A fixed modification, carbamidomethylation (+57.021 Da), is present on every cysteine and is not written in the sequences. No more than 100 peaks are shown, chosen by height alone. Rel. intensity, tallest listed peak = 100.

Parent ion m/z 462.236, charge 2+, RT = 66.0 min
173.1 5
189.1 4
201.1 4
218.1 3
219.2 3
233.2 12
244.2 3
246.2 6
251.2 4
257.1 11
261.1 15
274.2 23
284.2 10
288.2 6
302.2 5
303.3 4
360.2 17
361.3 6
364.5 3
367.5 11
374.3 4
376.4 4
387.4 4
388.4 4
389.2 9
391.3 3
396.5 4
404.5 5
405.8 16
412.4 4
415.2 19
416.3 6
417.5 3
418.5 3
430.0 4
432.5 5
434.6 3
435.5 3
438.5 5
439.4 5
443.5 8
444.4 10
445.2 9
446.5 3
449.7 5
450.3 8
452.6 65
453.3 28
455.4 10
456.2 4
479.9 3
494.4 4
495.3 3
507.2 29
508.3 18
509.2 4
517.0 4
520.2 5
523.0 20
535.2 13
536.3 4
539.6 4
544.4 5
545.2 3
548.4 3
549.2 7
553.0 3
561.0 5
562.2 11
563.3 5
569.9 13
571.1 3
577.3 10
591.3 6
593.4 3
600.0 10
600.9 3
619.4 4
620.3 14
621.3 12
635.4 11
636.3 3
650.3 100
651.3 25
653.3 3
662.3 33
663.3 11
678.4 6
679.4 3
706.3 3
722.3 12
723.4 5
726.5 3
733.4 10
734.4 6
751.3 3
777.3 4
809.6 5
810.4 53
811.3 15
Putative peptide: ICDFGLAK, 99%
Monoisotopic mass: 922.4582 Da
Cleavages seen: 5 of 7
Stretches of unproven order: F4-L6
What each peak is:
- y2, 218.1
- y5, 535.2
- y6, 650.3
- y7, 810.4
- y7^2, 405.8
- b2, 274.2
- b3, 389.2
- b6, 706.3
- b7, 777.3
- y6 13C, 651.3
- y7 13C, 811.3

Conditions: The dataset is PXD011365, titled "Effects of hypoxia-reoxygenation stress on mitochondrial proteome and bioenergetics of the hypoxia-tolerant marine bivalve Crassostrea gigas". Biological source: Magallana gigas. Recorded for this sample: material: gill mitochondria; extract: phosphoprotein-enriched mitochondrial proteins. Cleaved with trypsin. Method used for fragmentation: CID. Expect fragment mass errors of up to 0.5 m/z.